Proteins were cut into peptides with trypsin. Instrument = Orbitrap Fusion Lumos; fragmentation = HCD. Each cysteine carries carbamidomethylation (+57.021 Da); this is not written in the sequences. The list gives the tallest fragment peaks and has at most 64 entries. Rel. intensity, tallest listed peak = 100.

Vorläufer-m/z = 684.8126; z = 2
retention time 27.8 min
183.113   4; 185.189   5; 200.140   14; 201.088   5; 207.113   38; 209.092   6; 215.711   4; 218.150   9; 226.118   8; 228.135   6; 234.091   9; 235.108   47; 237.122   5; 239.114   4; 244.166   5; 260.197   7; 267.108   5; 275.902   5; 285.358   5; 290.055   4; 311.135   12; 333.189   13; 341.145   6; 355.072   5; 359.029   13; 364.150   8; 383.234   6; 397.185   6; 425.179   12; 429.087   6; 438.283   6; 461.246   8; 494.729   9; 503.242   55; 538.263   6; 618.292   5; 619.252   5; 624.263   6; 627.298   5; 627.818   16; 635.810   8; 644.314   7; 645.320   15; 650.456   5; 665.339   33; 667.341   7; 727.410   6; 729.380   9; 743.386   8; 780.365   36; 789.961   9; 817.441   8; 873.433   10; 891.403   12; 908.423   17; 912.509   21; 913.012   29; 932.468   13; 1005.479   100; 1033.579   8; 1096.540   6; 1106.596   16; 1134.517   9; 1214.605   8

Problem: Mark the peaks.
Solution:
mz,ion
201.088,int AE
207.113,a2
226.118,int PQ
235.108,b2
333.189,y3
341.145,int PQD
364.150,b3
461.246,y4
494.729,y9-17(2+)
503.242,y9(2+)
665.339,y6
780.365,y7
891.403,y8-17
908.423,y8
1005.479,y9
1134.517,y10

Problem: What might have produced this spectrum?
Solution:
1. YAEPQDGFQGTR (confidence 0.99)

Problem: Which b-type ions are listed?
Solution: b2 and b3.

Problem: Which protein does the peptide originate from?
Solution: NADH-ubiquinone oxidoreductase 49 kDa subunit-like protein (CTHT_0057080, G0SCG0, Chaetomium thermophilum), residues 56 to 67.

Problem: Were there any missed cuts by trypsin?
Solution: Count: 0.

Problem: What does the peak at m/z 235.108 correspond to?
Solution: The peak at m/z 235.108 is b2: the first 2 residues (YA), charge 1+.